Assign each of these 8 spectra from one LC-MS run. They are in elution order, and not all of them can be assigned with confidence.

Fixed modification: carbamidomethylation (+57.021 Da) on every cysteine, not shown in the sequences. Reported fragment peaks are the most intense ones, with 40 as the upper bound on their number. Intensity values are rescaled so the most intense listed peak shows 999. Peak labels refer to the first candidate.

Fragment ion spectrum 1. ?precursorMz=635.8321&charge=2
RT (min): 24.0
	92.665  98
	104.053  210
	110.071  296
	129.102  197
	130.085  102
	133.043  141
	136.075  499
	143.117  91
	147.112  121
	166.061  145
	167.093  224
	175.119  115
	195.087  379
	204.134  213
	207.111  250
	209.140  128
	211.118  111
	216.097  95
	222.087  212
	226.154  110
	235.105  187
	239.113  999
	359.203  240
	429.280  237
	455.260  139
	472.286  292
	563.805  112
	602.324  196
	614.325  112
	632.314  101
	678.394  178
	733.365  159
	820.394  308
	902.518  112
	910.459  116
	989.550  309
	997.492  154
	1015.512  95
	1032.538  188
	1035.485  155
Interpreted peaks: 110.071 (imm(H)); 129.102 (y1-H2O); 130.085 (y1-NH3); 133.043 (imm(C(cam))); 147.112 (y1); 204.134 (y2); 211.118 (a2); 239.113 (b2); 455.260 (y4-NH3); 472.286 (y4); 632.314 (y5); 1015.512 (y9-NH3); 1032.538 (y9)
Interpretation: THSSLLCPK(carb)GK
Estimated confidence: 0.90
Matched intensity: 37% | Protein: Alpha-2-macroglobulin-like protein 1 (A2ML1, A8K2U0) | Measured neutral mass: 1269.650 Da

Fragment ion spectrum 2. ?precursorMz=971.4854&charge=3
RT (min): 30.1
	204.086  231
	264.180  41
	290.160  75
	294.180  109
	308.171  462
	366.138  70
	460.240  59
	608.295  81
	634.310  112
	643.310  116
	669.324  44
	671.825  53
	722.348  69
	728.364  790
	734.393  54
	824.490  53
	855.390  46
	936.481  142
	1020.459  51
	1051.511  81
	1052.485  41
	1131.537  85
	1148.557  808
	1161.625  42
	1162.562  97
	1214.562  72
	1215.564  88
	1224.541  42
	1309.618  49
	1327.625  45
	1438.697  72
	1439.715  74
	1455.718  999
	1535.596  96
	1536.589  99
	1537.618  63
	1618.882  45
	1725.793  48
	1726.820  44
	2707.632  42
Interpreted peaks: no assignments
Interpretation: unidentified
Measured neutral mass: 2911.434 Da

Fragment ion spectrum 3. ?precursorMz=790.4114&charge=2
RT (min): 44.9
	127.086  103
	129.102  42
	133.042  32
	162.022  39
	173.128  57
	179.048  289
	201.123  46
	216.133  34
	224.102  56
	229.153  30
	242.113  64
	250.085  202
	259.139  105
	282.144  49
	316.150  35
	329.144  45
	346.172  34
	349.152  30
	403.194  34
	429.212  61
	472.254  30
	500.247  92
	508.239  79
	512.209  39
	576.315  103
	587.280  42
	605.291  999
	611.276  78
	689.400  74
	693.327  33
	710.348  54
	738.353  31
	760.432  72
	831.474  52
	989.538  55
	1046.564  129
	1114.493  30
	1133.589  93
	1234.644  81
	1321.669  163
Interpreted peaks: 129.102 (y1-H2O); 133.042 (imm(C(cam))); 229.153 (y2-NH3); 576.315 (y5); 611.276 (b12^2); 689.400 (y6); 760.432 (y7); 831.474 (y8)
Interpretation: RSTSESTAALGCLVK
Estimated confidence: 0.90
Matched intensity: 13% | Measured neutral mass: 1578.808 Da

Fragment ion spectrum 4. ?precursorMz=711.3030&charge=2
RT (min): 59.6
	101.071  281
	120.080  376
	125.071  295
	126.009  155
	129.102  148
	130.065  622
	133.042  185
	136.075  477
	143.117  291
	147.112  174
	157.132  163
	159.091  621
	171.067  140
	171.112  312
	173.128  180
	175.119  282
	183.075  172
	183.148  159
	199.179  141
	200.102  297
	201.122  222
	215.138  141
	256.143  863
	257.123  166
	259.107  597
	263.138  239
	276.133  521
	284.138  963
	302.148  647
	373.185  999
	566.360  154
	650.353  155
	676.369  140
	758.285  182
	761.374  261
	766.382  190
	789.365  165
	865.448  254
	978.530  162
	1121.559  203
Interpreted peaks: 133.042 (imm(C(cam))); 159.091 (imm(W)); 276.133 (y2); 373.185 (y3); 758.285 (b9-H2O)
Interpretation: SGAGTEDSACIPWA
Estimated confidence: 0.60
Measured neutral mass: 1420.591 Da

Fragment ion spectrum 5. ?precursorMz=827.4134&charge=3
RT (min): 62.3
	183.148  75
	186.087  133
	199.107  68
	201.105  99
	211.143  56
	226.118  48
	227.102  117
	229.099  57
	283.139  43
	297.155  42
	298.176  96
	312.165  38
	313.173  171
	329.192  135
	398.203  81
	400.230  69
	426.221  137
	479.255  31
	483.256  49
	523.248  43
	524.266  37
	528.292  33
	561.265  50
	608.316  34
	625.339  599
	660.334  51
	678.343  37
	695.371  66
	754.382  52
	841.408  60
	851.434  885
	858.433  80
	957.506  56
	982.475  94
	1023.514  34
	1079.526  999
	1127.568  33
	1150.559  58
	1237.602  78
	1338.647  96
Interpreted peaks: 183.148 (int PL-CO); 186.087 (b2); 199.107 (int PE-CO); 201.105 (int PM-CO); 211.143 (int PL); 226.118 (int QP); 227.102 (int PE); 229.099 (int PM); 283.139 (b3); 297.155 (int PQA); 298.176 (int PLS); 312.165 (y3-NH3); 313.173 (y6^2); 329.192 (y3); 398.203 (int PEK(carb)); 400.230 (y4); 426.221 (y8^2); 483.256 (b5); 523.248 (int PEPQA); 528.292 (y5); 561.265 (int PEK(carb)Y); 608.316 (y6-NH3); 625.339 (y6); 660.334 (int PEK(carb)YV); 695.371 (int PLSPEK(carb)); 754.382 (y7); 851.434 (y8); 982.475 (y9); 1079.526 (y10); 1150.559 (y11); 1237.602 (y12); 1338.647 (y13)
Interpretation: GQPLSPEK(carb)YVTSAPMPEPQAPGR
Estimated confidence: 0.90
Matched intensity: 93% | Protein: Immunoglobulin heavy constant mu (IGHM, P01871) | Measured neutral mass: 2479.218 Da

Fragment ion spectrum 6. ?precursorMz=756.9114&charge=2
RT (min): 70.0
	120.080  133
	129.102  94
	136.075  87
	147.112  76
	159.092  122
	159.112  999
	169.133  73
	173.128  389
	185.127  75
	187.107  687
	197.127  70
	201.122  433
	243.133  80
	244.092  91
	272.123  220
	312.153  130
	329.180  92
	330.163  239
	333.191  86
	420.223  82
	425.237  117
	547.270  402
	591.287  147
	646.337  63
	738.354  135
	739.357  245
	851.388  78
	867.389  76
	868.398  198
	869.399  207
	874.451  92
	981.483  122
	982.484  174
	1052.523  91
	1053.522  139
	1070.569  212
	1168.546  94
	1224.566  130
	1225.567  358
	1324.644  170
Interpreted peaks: 129.102 (y1-H2O); 147.112 (y1); 173.128 (a2); 201.122 (b2); 312.153 (b3-H2O); 330.163 (b3); 425.237 (b4-H2O); 547.270 (y5); 646.337 (y6); 874.451 (y8); 1070.569 (y10)
Interpretation: SLELPVDIVPDSTK
Estimated confidence: 0.99
Matched intensity: 30% | Protein: Alpha-2-macroglobulin-like protein 1 (A2ML1, A8K2U0) | Measured neutral mass: 1511.808 Da

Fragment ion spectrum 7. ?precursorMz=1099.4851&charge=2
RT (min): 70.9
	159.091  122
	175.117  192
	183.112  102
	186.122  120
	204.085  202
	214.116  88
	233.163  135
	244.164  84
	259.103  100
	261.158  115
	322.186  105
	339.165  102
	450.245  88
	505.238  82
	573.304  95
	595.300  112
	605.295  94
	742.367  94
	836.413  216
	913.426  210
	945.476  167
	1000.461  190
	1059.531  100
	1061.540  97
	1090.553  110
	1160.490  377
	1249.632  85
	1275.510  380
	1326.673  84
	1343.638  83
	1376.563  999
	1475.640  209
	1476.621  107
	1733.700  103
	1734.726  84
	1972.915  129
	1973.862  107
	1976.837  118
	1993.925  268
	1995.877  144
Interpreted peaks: no assignments
Interpretation: none found
Measured neutral mass: 2196.956 Da

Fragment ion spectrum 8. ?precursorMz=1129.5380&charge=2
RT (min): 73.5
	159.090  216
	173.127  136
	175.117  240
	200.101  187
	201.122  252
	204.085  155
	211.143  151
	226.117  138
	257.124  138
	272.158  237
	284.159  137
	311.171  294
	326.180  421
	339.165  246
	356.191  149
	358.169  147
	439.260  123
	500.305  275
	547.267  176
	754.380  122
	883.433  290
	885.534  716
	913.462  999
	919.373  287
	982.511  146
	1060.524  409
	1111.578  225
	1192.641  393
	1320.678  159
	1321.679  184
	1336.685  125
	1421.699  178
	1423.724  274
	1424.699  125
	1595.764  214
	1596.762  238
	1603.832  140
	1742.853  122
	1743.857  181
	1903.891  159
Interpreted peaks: 200.101 (b2); 257.124 (b3); 326.180 (y3); 339.165 (b4-NH3); 356.191 (b4); 439.260 (y4); 883.433 (y8); 982.511 (y9); 1192.641 (y11); 1336.685 (y13); 1423.724 (y14); 1595.764 (y16); 1596.762 (y16 isotope); 1742.853 (y17); 1743.857 (y17 isotope)
Interpretation: QAGVCFGDSGSPLVCNGLIHGI
Estimated confidence: 0.99
Matched intensity: 34% | Protein: Neutrophil elastase (ELANE, P08246) | Measured neutral mass: 2257.061 Da

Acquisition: This one is from Homo sapiens. Salivary proteins methanol/chloroform precipitated, FASP trypsin digestion, C18 desalting; nanoLC C18 (60 min 6-40% acetonitrile gradient) on Q Exactive Orbitrap, top-10 data-dependent acquisition, positive mode. Sample details: material: saliva. Peptides were produced with trypsin as the protease. Spectra were recorded on Q Exactive using HCD fragmentation.